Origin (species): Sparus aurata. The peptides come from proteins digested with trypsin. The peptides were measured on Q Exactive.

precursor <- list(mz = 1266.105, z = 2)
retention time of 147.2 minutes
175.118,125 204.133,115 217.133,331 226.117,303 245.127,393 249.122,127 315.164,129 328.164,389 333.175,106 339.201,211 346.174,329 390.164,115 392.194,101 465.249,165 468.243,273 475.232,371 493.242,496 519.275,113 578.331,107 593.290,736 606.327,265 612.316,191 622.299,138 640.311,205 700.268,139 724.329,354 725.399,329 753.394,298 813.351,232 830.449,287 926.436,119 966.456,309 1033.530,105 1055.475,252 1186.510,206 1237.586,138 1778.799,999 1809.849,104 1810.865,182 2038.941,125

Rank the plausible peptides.
FPFTFIPEANC(cam)QILEMPYEGK
Assignment confidence: very strong, 99%

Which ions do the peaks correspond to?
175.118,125[?] 204.133,115[y2+] 217.133,331[a2+] 226.117,303[?] 245.127,393[b2+] 249.122,127[internal FT] 315.164,129[y3-H2O+] 328.164,389[internal PFT-H2O] 333.175,106[y3+] 339.201,211[?] 346.174,329[internal PFT] 390.164,115[internal PYE] 392.194,101[b3+] 465.249,165[a4+] 468.243,273[?] 475.232,371[b4-H2O+] 493.242,496[b4+] 519.275,113[?] 578.331,107[?] 593.290,736[y5+] 606.327,265[internal PFTFI] 612.316,191[a5+] 622.299,138[b5-H2O+] 640.311,205[b5+] 700.268,139[internal PEANC(cam)Q] 724.329,354[y6+] 725.399,329[a6+] 753.394,298[b6+] 813.351,232[?] 830.449,287[?] 926.436,119[?] 966.456,309[y8+] 1033.530,105[?] 1055.475,252[?] 1186.510,206[?] 1237.586,138[?] 1778.799,999[y15+] 1809.849,104[?] 1810.865,182[?] 2038.941,125[y17+]

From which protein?
Leukocyte elastase inhibitor (LOC115569725, A0A671Z3M0), residues 208 to 228.